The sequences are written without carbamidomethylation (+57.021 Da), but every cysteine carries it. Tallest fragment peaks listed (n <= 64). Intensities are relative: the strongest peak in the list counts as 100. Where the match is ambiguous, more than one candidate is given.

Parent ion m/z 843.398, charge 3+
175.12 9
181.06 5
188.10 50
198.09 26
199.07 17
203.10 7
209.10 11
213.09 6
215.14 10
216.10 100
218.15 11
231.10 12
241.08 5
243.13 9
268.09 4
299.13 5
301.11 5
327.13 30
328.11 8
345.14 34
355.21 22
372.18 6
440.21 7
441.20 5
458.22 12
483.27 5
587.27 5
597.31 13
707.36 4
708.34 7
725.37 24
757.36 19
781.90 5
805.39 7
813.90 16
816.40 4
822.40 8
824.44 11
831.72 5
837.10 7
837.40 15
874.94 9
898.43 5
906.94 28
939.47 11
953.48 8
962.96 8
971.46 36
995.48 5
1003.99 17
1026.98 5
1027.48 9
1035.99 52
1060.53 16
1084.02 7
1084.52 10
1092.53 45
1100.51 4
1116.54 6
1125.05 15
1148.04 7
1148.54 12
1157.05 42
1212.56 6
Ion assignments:
y2 +AK 218.15
y3 +H 355.21
y4 +Q 483.27
y5 +N 597.31
y6 +Q 725.37
y7 +V 824.44
y8 +E 953.48
y9 +M(ox) 1100.51
y12^2 +RQE 757.36
y13^2 +L 813.90
y14^2 +W 906.94
y15^2 +E 971.46
y16^2 +E 1035.99
y17^2 +L 1092.53
y18^2 +E 1157.05
b2 +NT 216.10
b3 +E 345.14
b4 +L 458.22
b5 +E 587.27
y6-NH3 708.34
y13-CH4SO^2 781.90
y13-NH3^2 805.39
y14-CH4SO^2 874.94
y14-NH3^2 898.43
y15-CH4SO^2 939.47
y15-NH3^2 962.96
y16-CH4SO^2 1003.99
y16-H2O^2 1026.98
y16-NH3^2 1027.48
y17-CH4SO^2 1060.53
y17-NH3^2 1084.02
y18-CH4SO^2 1125.05
y18-H2O^2 1148.04
y18-NH3^2 1148.54
b2-H2O 198.09
b2-NH3 199.07
b3-H2O 327.13
b3-NH3 328.11
b4-H2O 440.21
b4-NH3 441.20
a2 188.10
parent-H2O^3 837.40
int. TE-CO 203.10
int. HA 209.10
int. TE-H2O 213.09
int. EL-CO 215.14
int. TE 231.10
int. EL 243.13
int. ELE 372.18
y17-NH3^2 isotope 1084.52
Sequence: NTELEEWLRQEM(ox)EVQNQHAK, 99%
Modifications: oxidation on M12; Formula: C106H166N32O38S; Intensity explained: 92%; Backbone bonds with an ion: 15 of 19; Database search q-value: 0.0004; Species: Homo sapiens; Neutral mass: 2527.172 Da

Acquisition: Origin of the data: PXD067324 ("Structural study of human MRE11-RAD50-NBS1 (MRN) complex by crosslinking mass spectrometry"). The analysed material came from Homo sapiens. Crosslinking mass spectrometry of purified recombinant human MRE11-RAD50-NBS1 (MRN) complex bound to DNA in the presence of ATM, to support cryo-EM structural models of DNA end sensing. One crosslinked gel sample was injected twice with two stepped collision energy settings. Conditions of this sample: material: purified recombinant MRN complex with ATM and DNA; strain: Expi293F (expression host); treatment: BS3 crosslinking with 80 bp dsDNA, ATP and ATM; extract: in-gel trypsin digest. Digestion of the proteins employed trypsin. Mass spectrometer used: Orbitrap Exploris 480. Fragment peaks have been charge-reduced to 1+ wherever their charge could be determined.